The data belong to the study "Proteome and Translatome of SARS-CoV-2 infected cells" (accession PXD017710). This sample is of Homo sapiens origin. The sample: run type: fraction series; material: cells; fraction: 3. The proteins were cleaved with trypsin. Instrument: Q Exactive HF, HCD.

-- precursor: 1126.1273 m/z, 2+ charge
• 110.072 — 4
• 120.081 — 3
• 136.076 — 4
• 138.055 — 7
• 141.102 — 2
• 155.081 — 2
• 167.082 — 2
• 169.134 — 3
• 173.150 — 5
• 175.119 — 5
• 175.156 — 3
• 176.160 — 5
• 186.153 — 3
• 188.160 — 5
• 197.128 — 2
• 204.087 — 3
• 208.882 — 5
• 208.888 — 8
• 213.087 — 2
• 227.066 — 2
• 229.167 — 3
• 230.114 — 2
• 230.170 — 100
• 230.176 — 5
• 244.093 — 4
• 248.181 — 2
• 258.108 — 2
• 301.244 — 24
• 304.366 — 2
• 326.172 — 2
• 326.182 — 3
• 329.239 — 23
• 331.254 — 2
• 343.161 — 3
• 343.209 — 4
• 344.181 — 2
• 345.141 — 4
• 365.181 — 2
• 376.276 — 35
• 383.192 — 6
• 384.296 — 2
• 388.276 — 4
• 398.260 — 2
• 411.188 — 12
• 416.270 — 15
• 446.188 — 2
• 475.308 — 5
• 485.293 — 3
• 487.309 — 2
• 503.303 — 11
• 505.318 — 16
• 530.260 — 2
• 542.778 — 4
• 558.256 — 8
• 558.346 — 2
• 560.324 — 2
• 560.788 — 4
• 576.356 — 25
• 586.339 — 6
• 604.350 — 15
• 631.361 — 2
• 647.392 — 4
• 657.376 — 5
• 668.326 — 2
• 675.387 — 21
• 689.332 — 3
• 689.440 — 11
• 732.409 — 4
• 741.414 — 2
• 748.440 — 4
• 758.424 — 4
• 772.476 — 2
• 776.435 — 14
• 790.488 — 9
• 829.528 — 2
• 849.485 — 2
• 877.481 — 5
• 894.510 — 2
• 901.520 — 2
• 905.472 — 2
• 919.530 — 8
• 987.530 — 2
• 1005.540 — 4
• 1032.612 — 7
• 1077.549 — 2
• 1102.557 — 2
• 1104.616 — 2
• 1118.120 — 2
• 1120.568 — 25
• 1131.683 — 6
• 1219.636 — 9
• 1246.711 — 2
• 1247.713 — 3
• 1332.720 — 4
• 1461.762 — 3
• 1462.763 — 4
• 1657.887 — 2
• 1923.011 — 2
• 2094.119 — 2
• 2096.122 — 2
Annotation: {"y1 +K[TMT6plex]": 376.276, "y2 +E": 505.318, "y3 +A": 576.356, "y4 +L": 689.440, "y5 +T": 790.488, "y6 +E": 919.530, "y7 +I": 1032.612, "y8 +V": 1131.683, "y9 +D": 1246.711, "y16": 1923.011, "b1 +[TMT6plex]-V": 329.239, "b2 +S": 416.270, "b3 +S": 503.303, "b4 +T": 604.350, "b5 +A": 675.387, "b6 +T": 776.435, "b7 +T": 877.481, "b8 +Q": 1005.540, "b9 +D": 1120.568, "b10 +V": 1219.636, "b11 +I": 1332.720, "b12 +E": 1461.762, "y2-H2O": 487.309, "y3-H2O": 558.346, "y5-H2O": 772.476, "y6-H2O": 901.520, "b2-H2O": 398.260, "b3-H2O": 485.293, "b4-H2O": 586.339, "b5-H2O": 657.376, "b6-H2O": 758.424, "b8-H2O": 987.530, "b9-H2O": 1102.557, "b14-H2O": 1657.887, "a1": 301.244, "a2": 388.276, "a3": 475.308, "a5": 647.392, "a6": 748.440, "a7": 849.485, "TQ internal": 230.114, "QD internal": 244.093, "IET-H2O internal": 326.172, "QDV internal": 343.161, "IET internal": 344.181, "TQD internal": 345.141, "TTQD internal": 446.188, "whole tag": 230.170, "y9 13C": 1247.713, "b12 13C": 1462.763}
Best hit: [TMT6plex]-VSSTATTQDVIETLAEK[TMT6plex] (prob. 99%)
PTMs: a TMT 6/10/11-plex tag on the N-terminus and a TMT 6/10/11-plex tag on K17 | Calculated monoisotopic mass: 2250.2361 Da | Intensity explained: 74% | Bond coverage: 16 of 16 | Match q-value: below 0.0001 | Protein match: Afadin (AFDN, P55196) | Protein positions: 62-78 | Species: Homo sapiens | Order taken from the database: none